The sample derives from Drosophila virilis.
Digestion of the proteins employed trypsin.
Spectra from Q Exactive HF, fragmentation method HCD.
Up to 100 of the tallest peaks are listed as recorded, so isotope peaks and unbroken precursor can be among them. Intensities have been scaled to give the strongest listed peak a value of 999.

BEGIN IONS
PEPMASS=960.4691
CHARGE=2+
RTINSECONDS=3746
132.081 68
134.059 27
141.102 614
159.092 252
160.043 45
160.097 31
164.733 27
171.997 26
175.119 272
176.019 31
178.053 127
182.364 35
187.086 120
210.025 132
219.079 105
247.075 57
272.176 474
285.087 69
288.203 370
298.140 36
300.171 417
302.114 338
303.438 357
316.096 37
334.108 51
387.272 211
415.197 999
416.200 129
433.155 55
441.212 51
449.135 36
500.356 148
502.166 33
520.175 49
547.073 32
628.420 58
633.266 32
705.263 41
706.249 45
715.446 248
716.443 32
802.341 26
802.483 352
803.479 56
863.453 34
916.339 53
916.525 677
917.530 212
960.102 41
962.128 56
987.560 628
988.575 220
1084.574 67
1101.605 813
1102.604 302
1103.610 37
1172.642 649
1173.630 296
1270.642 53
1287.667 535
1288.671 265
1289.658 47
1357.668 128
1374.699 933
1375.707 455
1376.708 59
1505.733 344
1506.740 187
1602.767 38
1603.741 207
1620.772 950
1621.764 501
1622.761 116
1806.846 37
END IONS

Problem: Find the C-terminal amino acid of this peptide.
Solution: Arginine, i.e. R.

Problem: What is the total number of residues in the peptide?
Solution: Number of residues: 17.

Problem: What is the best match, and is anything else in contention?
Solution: IWDMSDANANSSQLVLR, secure, 99%

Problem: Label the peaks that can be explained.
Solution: W immonium (159.092); W immonium isotope (160.097); y1 (175.119); internal MS (219.079); internal DM (247.075); a2 (272.176); y2 (288.203); b2 (300.171); internal WD (302.114); internal DMS-H2O (316.096); internal DMS (334.108); y3 (387.272); b3 (415.197); b3 isotope (416.200); internal WDM (433.155); internal DMSD (449.135); y4 (500.356); y5 (628.420); b5 (633.266); y6 (715.446); y6 isotope (716.443); y7 (802.483); b8-NH3 (916.339); y8 (916.525); y8 isotope (917.530); y9 (987.560); y10-NH3 (1084.574); y10 (1101.605); y10 isotope (1102.604); y10 2nd isotope (1103.610); y11 (1172.642); y12-NH3 (1270.642); y12 (1287.667); y12 isotope (1288.671); y13-NH3 (1357.668); y13 (1374.699); y13 isotope (1375.707); y13 2nd isotope (1376.708); y14 (1505.733); y14 isotope (1506.740); y15-H2O (1602.767); y15-NH3 (1603.741); y15 (1620.772); y15 isotope (1621.764); y15 2nd isotope (1622.761); y16 (1806.846)

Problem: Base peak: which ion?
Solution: At m/z 415.197: b3, corresponding to the first 3 residues (IWD), charge 1+.

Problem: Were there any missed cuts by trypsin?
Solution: Missed sites: 0.

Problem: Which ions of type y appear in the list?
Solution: y1, y2, y3, y4, y5, y6, y7, y8, y9, y10, y11, y12, y13, y14, y15 and y16.

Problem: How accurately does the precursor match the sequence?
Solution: Expected m/z 960.4676; deviation +1.5 ppm.